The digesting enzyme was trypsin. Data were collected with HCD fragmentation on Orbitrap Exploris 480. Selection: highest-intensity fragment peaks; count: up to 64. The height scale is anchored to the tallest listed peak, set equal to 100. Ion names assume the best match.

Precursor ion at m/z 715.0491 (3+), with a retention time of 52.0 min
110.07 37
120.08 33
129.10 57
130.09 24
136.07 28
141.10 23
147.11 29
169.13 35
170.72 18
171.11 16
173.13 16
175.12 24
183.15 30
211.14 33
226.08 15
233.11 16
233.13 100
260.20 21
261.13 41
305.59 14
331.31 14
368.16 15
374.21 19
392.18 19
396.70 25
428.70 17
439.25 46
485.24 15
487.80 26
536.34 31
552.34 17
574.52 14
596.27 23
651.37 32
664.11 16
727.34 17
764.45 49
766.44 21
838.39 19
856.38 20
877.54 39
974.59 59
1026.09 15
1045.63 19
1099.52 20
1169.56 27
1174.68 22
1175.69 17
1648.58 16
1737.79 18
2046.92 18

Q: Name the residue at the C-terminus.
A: K, lysine.

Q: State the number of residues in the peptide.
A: 18 residues in total.

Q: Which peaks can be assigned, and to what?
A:
- y1, 147.11
- y2, 260.20
- y4, 536.34
- y5, 651.37
- y6, 764.45
- y7, 877.54
- y8, 974.59
- y8++, 487.80
- y9, 1045.63
- y10, 1174.68
- b2, 261.13
- b3, 374.21
- b6, 727.34
- b7, 856.38
- b7++, 428.70
- b8++, 485.24
- b10, 1169.56
- y1-H2O, 129.10
- y1-NH3, 130.09
- b7-H2O, 838.39
- a2, 233.13
- internal PI-CO, 183.15
- internal PI, 211.14
- internal THE, 368.16
- internal DLY, 392.18
- internal PIID, 439.25
- internal PIIDL, 552.34
- immonium H, 110.07
- immonium Y, 136.07

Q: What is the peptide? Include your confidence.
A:
* M[Oxidation]LLDTHELEAPIIDLYLK | confident, 99%

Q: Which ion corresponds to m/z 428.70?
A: Assignment for m/z 428.70: b7++, i.e. the first 7 residues (MLLDTHE), charge 2+.

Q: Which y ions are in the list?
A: y1, y2, y4, y5, y6, y7, y8, y9 and y10.

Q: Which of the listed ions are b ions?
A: b2, b3, b6, b7, b8 and b10.